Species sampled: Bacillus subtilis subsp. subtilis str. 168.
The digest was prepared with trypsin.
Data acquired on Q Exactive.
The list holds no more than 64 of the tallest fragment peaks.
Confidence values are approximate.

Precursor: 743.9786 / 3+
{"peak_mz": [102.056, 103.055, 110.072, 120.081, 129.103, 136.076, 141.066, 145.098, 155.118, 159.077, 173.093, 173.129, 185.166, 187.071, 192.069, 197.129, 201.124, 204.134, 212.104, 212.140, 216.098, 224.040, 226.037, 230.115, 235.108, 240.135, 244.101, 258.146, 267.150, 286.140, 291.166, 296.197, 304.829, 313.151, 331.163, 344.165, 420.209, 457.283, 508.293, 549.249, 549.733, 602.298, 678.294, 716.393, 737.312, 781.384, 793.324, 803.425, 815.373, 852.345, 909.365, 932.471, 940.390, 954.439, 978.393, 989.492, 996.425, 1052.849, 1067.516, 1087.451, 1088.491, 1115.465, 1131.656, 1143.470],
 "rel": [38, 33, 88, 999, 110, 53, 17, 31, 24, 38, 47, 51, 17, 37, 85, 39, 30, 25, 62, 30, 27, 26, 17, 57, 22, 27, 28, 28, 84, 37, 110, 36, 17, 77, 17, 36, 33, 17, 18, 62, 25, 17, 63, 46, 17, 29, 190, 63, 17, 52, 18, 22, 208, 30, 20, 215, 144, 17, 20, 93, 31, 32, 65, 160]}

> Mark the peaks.
120.081 -> Imm-F, 940.390 -> y8, 793.324 -> y7, 1143.470 -> b10, 129.103 -> y1-H2O, 291.166 -> y3, 1087.451 -> y9, 678.294 -> y6, 549.249 -> y5, 136.076 -> Imm-Y, 852.345 -> b7, 102.056 -> Imm-E, 420.209 -> y4, 1115.465 -> prec++, 216.098 -> b2, 204.134 -> y2, 235.108 -> b4-H2O++, 978.393 -> b9-H2O, 909.365 -> b8

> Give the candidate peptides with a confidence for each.
1. TNDRYSN(+0.98)GSFFFDEEESGK [almost certain, 98%]

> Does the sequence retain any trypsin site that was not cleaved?
1, on the C-terminal side of R4.